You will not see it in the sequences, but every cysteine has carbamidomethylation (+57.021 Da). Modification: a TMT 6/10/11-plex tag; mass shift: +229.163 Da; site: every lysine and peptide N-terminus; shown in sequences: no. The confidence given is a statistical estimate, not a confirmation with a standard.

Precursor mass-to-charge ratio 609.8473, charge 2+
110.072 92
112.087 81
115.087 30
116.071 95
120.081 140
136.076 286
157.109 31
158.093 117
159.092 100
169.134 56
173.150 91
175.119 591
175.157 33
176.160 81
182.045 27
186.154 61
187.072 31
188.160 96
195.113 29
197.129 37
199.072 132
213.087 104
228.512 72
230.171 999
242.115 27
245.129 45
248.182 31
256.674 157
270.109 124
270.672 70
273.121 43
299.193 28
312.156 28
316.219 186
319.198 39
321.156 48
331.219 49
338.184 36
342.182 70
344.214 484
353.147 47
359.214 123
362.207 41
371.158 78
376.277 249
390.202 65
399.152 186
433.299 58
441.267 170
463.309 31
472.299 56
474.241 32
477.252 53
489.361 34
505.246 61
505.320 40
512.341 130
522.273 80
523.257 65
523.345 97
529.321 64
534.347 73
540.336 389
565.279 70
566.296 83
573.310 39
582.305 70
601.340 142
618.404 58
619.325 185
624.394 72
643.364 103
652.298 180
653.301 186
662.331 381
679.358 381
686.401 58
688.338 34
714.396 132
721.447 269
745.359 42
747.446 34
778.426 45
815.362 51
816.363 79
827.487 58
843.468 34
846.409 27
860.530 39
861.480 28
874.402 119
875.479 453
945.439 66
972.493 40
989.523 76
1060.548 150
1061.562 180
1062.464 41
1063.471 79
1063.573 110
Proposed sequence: NPVPPFYR (very strong)
Modifications: only the fixed ones; Precursor mass error: +3.3 ppm; Explained intensity: 46%; Bond coverage: 6 of 7; Termini: one end was not made by the enzyme; Residues the ladder does not order: P5-F6
Identified fragments: 175.119 y1, 338.184 y2, 582.305 y4, 679.358 y5, 778.426 y6, 875.479 y7, 344.214 b1, 441.267 b2, 540.336 b3, 157.109 y1-H2O, 158.093 y1-NH3, 321.156 y2-NH3, 565.279 y4-NH3, 662.331 y5-NH3, 316.219 a1, 512.341 a3, 342.182 internal PPF, 505.246 internal PPFY, 112.087 imm R-NH3, 120.081 imm F, 136.076 imm Y, 230.171 intact tag

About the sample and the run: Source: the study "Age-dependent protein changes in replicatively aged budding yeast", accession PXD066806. Taxonomy: Saccharomyces cerevisiae. The study asks which nuclear proteins change in abundance in the earliest stages of replicative aging in budding yeast. Nuclei from young daughter cells (about 0-2 generations) and moderately aged mother cells (about 6-7 generations) from mini-chemostat aging devices were compared by TMT proteomics, with 5 biological replicates per group multiplexed together. Experimental condition: strain: BY4743 (diploid); material: isolated nuclei. Enzyme: trypsin. Acquisition instrument: Q Exactive.